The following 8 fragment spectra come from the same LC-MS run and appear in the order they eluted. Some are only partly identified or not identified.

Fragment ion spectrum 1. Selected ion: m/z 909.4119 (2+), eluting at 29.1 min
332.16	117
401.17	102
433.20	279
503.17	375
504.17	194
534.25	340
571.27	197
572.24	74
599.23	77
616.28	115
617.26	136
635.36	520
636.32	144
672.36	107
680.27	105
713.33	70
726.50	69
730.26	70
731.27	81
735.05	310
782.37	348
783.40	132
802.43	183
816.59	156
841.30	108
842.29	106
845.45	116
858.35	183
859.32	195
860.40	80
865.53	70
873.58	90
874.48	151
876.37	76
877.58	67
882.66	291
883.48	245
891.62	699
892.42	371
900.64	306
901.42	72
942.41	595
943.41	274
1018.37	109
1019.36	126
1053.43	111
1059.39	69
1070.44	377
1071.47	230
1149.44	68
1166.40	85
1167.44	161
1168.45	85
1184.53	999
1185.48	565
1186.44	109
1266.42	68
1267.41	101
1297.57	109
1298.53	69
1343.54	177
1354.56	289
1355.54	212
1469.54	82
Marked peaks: 332.16 is y3; 433.20 is y4; 503.17 is b5-H2O; 534.25 is y5; 616.28 is b6-H2O; 617.26 is b6-NH3 or y6-H2O; 635.36 is y6; 636.32 is y6 isotope; 730.26 is b7-H2O; 731.27 is b7-NH3; 735.05 is y13++; 782.37 is y7; 783.40 is y7 isotope; 816.59 is y14++; 858.35 is b8-H2O; 859.32 is b8-NH3; 860.40 is b8-NH3 isotope; 876.37 is b8; 900.64 is p-H2O++; 942.41 is y8; 943.41 is y8 isotope; 1018.37 is b9-H2O; 1019.36 is b9-NH3; 1053.43 is y9-NH3; 1070.44 is y9; 1071.47 is y9 isotope; 1166.40 is b10-NH3; 1167.44 is y10-NH3; 1168.45 is y10-NH3 isotope; 1184.53 is y10; 1185.48 is y10 isotope; 1266.42 is b11-H2O; 1267.41 is b11-NH3; 1297.57 is y11; 1298.53 is y11 isotope; 1354.56 is y12; 1355.54 is y12 isotope; 1469.54 is b13-NH3
ID: EGYNGLNQC(cam)FTTTQGK
Estimated probability: 80%
Other contenders: EGYNGLNQC(cam)FTTAQSK (confidence 15%)
Different peptides fit this precursor.

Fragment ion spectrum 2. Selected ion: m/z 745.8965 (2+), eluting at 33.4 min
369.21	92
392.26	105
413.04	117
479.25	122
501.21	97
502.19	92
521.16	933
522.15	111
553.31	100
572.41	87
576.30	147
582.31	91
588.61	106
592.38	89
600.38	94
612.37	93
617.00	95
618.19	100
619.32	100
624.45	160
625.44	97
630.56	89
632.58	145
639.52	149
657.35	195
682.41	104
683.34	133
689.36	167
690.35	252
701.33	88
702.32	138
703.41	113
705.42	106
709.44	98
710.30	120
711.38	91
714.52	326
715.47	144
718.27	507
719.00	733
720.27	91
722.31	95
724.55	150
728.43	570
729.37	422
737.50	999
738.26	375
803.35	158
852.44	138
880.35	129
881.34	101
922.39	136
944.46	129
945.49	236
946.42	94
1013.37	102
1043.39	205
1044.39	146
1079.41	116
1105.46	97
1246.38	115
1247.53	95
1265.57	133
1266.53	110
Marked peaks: none made
ID: unassigned

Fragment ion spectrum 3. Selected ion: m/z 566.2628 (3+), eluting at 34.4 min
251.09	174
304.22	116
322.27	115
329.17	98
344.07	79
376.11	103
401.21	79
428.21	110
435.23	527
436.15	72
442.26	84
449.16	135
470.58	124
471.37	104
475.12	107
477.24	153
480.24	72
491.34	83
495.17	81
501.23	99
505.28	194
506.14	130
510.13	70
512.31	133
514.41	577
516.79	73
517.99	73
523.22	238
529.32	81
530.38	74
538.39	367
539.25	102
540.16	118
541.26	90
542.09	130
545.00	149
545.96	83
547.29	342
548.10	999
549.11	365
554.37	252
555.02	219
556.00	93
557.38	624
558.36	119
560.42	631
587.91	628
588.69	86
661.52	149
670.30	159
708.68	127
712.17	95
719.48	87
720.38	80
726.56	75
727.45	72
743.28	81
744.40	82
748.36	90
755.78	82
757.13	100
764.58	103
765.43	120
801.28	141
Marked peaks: none made
ID: no confident match

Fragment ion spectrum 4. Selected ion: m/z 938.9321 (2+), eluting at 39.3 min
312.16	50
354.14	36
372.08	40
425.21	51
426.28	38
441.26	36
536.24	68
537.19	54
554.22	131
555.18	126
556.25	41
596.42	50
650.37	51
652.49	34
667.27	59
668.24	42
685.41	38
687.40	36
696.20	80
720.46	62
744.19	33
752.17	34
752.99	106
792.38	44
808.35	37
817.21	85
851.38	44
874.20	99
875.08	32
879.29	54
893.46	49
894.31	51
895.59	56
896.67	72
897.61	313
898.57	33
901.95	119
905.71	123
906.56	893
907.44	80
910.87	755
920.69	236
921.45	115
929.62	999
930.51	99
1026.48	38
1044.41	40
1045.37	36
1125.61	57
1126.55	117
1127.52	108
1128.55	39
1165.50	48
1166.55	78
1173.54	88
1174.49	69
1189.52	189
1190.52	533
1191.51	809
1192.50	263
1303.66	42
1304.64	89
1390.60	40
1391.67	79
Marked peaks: none made
ID: no confident match

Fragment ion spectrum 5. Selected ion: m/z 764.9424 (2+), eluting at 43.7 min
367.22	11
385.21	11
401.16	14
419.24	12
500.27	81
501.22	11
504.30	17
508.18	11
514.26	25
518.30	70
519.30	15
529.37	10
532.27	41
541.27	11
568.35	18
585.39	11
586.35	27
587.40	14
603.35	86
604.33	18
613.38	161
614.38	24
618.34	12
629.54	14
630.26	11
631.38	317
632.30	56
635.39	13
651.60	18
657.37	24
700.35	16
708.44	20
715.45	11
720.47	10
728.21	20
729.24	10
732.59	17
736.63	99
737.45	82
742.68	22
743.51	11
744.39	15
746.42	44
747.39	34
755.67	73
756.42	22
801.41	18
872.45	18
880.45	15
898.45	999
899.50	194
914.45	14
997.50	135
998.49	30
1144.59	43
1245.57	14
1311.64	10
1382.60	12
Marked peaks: 514.26 is b5-H2O; 532.27 is b5; 603.35 is a6; 613.38 is b6-H2O; 614.38 is b6-H2O isotope; 631.38 is b6; 632.30 is b6 isotope; 657.37 is y6; 898.45 is y9; 899.50 is y9 isotope; 997.50 is y10; 998.49 is y10 isotope; 1144.59 is y11
ID: LGITFVPGSPQLTAK
Estimated probability: 99%
Other contenders: none
Mods: none
Calculated monoisotopic mass: 1527.8661 Da

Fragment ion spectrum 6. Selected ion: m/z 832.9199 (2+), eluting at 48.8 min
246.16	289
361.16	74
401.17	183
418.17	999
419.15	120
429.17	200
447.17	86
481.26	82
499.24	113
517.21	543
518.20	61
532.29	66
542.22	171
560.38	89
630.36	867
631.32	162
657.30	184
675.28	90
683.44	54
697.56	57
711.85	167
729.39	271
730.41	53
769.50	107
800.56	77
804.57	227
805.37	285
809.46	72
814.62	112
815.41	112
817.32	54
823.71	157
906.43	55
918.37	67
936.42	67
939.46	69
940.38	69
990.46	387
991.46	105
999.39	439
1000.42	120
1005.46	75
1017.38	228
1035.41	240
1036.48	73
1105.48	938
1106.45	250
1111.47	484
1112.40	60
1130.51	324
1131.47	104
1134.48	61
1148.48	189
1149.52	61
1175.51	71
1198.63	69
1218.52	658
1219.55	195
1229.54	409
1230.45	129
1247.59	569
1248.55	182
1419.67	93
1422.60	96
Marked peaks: none made
ID: no peptide assigned

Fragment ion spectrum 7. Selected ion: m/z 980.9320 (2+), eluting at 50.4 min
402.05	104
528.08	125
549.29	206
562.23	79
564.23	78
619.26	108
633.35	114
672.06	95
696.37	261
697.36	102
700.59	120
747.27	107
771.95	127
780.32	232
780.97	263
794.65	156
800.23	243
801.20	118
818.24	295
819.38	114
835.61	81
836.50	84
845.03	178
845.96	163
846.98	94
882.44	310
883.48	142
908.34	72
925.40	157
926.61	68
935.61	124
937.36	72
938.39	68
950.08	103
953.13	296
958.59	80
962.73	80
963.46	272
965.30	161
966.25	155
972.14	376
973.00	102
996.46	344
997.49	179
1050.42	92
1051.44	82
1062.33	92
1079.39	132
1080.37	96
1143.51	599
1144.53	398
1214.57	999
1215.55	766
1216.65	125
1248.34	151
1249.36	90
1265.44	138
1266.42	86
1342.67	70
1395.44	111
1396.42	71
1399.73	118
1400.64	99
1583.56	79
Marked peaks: none made
ID: none found

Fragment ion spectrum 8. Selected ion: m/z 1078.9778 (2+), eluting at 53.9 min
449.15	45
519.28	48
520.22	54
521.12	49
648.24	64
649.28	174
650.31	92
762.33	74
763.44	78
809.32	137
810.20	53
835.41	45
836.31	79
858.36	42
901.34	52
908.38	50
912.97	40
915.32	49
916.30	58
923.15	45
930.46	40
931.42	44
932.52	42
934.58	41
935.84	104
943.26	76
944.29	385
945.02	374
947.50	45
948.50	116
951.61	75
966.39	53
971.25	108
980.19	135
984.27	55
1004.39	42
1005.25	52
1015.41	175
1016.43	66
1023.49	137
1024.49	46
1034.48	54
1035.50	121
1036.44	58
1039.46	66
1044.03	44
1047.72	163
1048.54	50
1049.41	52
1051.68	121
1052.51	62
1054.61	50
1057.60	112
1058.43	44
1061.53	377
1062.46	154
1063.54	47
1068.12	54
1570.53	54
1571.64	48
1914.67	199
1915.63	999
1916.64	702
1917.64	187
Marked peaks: none made
ID: no peptide assigned

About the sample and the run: Conditions of this sample: run type: standard; material: synthetic tryptic peptide pool. MS/MS on Orbitrap Fusion ETD, fragmentation by CID. Fragment masses are of low resolution, good to about 0.5 m/z. These are synthetic peptides, not a digest.